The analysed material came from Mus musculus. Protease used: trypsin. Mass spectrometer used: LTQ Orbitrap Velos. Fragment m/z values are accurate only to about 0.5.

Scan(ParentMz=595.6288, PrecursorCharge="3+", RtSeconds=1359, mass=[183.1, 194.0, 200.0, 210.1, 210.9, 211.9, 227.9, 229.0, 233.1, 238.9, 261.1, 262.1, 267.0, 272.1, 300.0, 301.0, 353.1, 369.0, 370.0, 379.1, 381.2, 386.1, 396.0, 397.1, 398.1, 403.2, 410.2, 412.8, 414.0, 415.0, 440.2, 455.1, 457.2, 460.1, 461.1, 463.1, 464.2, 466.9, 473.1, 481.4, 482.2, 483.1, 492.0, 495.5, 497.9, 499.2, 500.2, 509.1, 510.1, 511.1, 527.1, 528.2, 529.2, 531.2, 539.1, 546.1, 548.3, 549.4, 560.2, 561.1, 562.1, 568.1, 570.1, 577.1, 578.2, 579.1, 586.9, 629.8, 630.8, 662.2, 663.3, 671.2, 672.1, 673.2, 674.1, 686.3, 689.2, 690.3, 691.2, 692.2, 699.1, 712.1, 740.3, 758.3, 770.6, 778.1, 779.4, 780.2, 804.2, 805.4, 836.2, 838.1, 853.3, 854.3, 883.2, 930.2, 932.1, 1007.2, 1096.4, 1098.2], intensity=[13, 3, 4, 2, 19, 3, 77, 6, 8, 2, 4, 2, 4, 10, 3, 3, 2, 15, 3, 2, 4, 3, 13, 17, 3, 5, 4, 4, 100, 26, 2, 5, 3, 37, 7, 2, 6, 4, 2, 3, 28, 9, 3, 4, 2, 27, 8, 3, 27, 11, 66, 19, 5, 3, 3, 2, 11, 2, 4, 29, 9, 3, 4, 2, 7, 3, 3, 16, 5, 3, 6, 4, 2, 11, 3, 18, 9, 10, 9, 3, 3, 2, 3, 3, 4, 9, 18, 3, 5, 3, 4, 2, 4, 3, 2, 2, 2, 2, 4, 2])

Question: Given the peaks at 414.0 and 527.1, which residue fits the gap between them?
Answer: The spacing of 113.1 matches leucine or isoleucine (L/I), whose residue mass is 113.1.

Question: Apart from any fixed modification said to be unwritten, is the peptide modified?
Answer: No modifications to list.

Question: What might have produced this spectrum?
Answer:
1. LNWIYYKDQTGNNR: 99%

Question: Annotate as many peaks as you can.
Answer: {"b3": 414.0, "b2": 227.9, "b4": 527.1, "y4": 460.1, "y5": 561.1, "b7-H2O++": 482.2, "b4-NH3": 510.1, "a4": 499.2, "b3 iso1": 415.0, "b2-NH3": 210.9, "b4 iso1": 528.2, "y11++": 686.3, "y12++": 779.4, "b3-NH3": 397.1, "y10++": 629.8, "b3-H2O": 396.0, "b4-NH3 iso1": 511.1, "b5-NH3": 673.2, "y9++": 548.3, "b5": 690.3, "y2-NH3 or y5-H2O++": 272.1, "y6": 689.2, "y5 iso1": 562.1, "y4 iso1": 461.1, "y7": 804.2, "a2": 200.0, "b8": 1096.4, "b6": 853.3, "y6-H2O": 671.2, "b4-H2O": 509.1, "b3-NH3 iso1": 398.1, "b5-NH3 iso1": 674.1, "b6 iso1": 854.3}

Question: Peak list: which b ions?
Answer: b2, b3, b4, b5, b6 and b8.

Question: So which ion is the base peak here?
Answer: Peak m/z 414.0 -> b3: the first 3 residues (LNW), charge 1+.

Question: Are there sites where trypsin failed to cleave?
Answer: Yes, 1; the enzyme did not cut after K7.